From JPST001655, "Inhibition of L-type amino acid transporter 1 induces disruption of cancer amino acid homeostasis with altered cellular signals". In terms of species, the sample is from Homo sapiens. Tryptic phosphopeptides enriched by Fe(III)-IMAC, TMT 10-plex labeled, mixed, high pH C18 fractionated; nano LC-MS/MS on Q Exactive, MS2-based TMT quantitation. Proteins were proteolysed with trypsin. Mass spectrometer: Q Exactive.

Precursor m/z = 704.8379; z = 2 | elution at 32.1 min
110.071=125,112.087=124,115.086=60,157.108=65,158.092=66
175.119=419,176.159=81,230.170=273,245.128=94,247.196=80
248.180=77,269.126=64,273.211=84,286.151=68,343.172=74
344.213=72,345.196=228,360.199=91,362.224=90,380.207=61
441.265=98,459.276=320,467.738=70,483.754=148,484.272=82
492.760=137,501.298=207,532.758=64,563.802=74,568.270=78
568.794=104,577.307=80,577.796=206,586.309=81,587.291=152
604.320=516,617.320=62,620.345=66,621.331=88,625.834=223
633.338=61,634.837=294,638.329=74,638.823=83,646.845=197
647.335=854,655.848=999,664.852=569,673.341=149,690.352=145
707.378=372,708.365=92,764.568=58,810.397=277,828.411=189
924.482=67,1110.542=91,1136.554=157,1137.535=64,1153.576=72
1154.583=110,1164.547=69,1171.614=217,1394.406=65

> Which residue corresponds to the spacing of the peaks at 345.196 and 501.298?
A difference of 156.102 is observed; it matches arginine (R), residue mass 156.101.

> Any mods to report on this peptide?
Yes. Reportable: a TMT 6/10/11-plex tag on the N-terminus and phosphorylation on S4.

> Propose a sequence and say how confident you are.
(tmt)-DRHS(ph)PFGQR [almost certain]

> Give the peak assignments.
imm H = 110.071 | imm R-NH3 = 112.087 | y1-H2O = 157.108 | y1-NH3 = 158.092 | y1 = 175.119 | cleaved tag = 230.170 | internal PF = 245.128 | y2-NH3 = 286.151 | y3-NH3 = 343.172 | b1 = 345.196 | y3 = 360.199 | y8-H3PO4²⁺ = 483.754 | b2-NH3 = 484.272 | b2 = 501.298 | b8-H3PO4²⁺ = 568.794 | y5-NH3 = 587.291 | y5 = 604.320 | b3-H2O = 620.345 | b3-NH3 = 621.331 | p-H3PO4²⁺ = 655.848 | y6-H3PO4 = 673.341 | b4-H3PO4 = 707.378 | y7-H3PO4 = 810.397

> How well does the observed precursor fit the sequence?
+0.1 ppm, based on a calculated m/z of 704.8379.

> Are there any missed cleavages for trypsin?
It contains 1, located after R2.

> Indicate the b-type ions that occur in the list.
b1 and b2.

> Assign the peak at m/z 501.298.
You are looking at b2 at m/z 501.298, which corresponds to the first 2 residues (DR), charge 1+.